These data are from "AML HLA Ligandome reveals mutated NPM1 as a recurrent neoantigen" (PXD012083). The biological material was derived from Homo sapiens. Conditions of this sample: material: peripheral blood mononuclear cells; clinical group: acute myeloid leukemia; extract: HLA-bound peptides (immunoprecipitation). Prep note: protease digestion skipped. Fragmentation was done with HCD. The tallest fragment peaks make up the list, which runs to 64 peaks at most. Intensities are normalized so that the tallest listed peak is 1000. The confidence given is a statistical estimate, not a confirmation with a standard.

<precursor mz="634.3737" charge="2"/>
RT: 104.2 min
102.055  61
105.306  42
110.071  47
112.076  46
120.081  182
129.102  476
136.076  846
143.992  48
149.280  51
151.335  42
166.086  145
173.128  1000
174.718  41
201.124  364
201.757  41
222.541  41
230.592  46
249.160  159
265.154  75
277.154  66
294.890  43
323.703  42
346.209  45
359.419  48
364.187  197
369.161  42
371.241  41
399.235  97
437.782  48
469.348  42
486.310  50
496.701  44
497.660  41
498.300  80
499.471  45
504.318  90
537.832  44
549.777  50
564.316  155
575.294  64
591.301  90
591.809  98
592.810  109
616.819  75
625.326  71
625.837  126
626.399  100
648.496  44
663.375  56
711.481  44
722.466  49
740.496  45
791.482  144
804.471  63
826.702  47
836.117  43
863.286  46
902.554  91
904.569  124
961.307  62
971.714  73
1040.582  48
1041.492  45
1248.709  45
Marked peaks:
* 166.086 = y1 +F
* 265.154 = y2 +V
* 564.316 = y5 +KGN
* 663.375 = y6 +V
* 791.482 = y7 +K
* 904.569 = y8 +L
* 201.124 = b2 +SL
* 364.187 = b3 +Y
* 173.128 = a2
* 249.160 = int LY-CO
* 277.154 = int LY
* 399.235 = int VKGN
* 469.348 = int LKVK
* 504.318 = int YLKV
* 120.081 = immonium F
* 136.076 = immonium Y
Likeliest peptide: SLYLKVKGNVF (confident)
Modified residues: none
Molecular formula: C61H98N14O15
Calculated monoisotopic mass: 1266.7336 Da
Cleavages seen: 7 of 10
Source protein: Large ribosomal subunit protein eL19 (RPL19, P84098)
Protein's organism: Homo sapiens
Measured neutral mass: 1266.733 Da